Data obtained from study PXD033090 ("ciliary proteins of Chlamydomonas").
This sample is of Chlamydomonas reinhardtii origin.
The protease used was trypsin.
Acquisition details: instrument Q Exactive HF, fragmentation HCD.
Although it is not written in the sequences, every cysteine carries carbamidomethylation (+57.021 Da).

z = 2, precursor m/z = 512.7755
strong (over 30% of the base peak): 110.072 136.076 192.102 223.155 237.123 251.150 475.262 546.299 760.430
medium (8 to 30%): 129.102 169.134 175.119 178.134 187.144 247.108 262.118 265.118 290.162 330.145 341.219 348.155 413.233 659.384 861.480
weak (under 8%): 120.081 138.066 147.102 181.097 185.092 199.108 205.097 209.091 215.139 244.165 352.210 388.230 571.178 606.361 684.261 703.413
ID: YTTIASAAAR
Est. probability: 99%
Modified residues: none
Intensity explained: 51%
Backbone bonds with an ion: 7 of 9
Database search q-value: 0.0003
Source protein: FAS1 domain-containing protein (CHLRE_12g492600v5, A8JDR9)
Position in protein: 171-180
Neutral mass: 1023.536 Da
Peptide ends: one end was not made by the enzyme
Order not shown by the fragments: none
Peaks accounted for: 175.119 y1 +R | 388.230 y4 +AAA | 475.262 y5 +S | 546.299 y6 +A | 659.384 y7 +I | 760.430 y8 +T | 861.480 y9 +T | 265.118 b2 +YT | 247.108 b2-18 | 348.155 b3-18 | 237.123 a2 | 187.144 internal TI-28 | 215.139 internal TI | 136.076 Y immonium